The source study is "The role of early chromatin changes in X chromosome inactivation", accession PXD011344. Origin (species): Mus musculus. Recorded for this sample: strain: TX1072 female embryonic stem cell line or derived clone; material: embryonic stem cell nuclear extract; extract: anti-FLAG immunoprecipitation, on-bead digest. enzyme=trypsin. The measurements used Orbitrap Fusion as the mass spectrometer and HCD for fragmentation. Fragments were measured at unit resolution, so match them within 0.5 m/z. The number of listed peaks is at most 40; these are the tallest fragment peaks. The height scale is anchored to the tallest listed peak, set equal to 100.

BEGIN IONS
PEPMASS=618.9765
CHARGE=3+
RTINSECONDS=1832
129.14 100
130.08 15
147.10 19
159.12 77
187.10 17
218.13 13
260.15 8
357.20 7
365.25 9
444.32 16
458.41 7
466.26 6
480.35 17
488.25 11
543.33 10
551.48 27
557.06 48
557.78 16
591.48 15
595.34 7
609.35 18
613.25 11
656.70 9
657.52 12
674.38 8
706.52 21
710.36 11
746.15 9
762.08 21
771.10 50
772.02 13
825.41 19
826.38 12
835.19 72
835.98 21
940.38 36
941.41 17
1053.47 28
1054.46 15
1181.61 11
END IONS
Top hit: SVKEVMKLDDDETFAK - secure, 99%
Formula: C80H131N19O29S | Calculated mass: 1853.9081 Da | Precursor error: -0.2 ppm | Intensity explained: 81% | Protein match: Supervillin (Svil, Q8K4L3) | Residues whose order the peaks leave open: S1-V2
Peak assignments: 147.10 is y1, 218.13 is y2, 365.25 is y3, 466.26 is y4, 595.34 is y5, 710.36 is y6, 825.41 is y7, 940.38 is y8, 1053.47 is y9, 1181.61 is y10, 591.48 is y10++, 656.70 is y11++, 706.52 is y12++, 771.10 is y13++, 835.19 is y14++, 557.06 is y14+++, 187.10 is b2, 444.32 is b4, 543.33 is b5, 674.38 is b6, 458.41 is b8++, 746.15 is b13++, 129.14 is y1-H2O, 762.08 is y13-H2O++, 159.12 is a2, 613.25 is precursor-H2O+++, 826.38 is y7 M+1, 941.41 is y8 M+1, 1054.46 is y9 M+1